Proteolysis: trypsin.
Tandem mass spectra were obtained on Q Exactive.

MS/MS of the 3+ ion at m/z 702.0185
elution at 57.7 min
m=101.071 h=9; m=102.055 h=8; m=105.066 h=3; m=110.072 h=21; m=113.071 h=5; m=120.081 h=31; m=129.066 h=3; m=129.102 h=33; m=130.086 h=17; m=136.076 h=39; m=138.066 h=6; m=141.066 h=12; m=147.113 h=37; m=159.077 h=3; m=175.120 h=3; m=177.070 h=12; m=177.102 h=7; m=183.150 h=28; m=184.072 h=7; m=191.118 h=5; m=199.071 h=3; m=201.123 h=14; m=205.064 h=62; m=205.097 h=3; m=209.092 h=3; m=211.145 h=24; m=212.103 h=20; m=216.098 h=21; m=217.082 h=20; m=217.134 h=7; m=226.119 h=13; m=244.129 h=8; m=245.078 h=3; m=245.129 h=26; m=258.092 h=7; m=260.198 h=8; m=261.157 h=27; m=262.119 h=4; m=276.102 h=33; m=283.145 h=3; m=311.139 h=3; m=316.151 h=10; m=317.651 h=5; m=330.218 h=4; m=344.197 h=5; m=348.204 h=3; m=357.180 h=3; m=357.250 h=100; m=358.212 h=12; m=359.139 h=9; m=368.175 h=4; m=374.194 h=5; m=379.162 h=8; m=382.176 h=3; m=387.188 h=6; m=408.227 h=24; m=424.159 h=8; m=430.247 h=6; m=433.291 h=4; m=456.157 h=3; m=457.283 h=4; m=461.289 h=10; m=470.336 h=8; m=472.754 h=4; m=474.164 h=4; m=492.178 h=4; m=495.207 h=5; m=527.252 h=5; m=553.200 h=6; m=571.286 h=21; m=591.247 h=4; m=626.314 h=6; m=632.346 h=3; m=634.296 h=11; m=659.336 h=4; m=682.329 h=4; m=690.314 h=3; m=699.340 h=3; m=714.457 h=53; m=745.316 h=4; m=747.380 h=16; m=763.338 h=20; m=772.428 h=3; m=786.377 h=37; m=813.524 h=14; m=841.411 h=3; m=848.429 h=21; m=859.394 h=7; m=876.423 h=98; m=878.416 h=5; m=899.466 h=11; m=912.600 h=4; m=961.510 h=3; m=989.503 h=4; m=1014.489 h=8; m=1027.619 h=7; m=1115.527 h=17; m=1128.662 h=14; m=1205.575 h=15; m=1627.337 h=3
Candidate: LPLHGNDEITDLSQYFNK
Confidence in the match: 99%
Not ruled out: none close
Monoisotopic mass: 2103.0273 Da
Explained intensity: 49%
Bonds covered: 14 of 17
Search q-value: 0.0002
Order taken from the database: L1-P2, L3-H4, G5-N6
Peak labels: 101.071 (Q immonium); 102.055 (E immonium); 110.072 (H immonium); 120.081 (F immonium); 129.102 (y1-H2O); 130.086 (y1-NH3); 136.076 (Y immonium); 147.113 (y1); 183.150 (a2); 211.145 (b2); 244.129 (y2-NH3); 261.157 (y2); 316.151 (internal DLS); 348.204 (internal PLH); 374.194 (b7++); 379.162 (internal SQY); 408.227 (y3); 424.159 (internal HGND); 433.291 (a4); 461.289 (b4); 571.286 (y4); 632.346 (b6); 634.296 (internal PLHGND); 682.329 (y5-NH3); 699.340 (y5); 747.380 (b7); 786.377 (y6); 848.429 (a8); 859.394 (b8-NH3); 876.423 (b8); 899.466 (y7); 961.510 (a9); 989.503 (b9); 1014.489 (y8); 1115.527 (y9); 1205.575 (b11)
Probably co-isolated: M[Oxidation]GATDVVPFIPIK, 2+, precursor 702.39. Ions: 205.064 (b2); 260.198 (y2); 276.102 (b3); 357.250 (y3); 470.336 (y4); 492.178 (b5); 591.247 (b6); 690.314 (b7); 714.457 (y6); 813.524 (y7); 1027.619 (y9); 1128.662 (y10)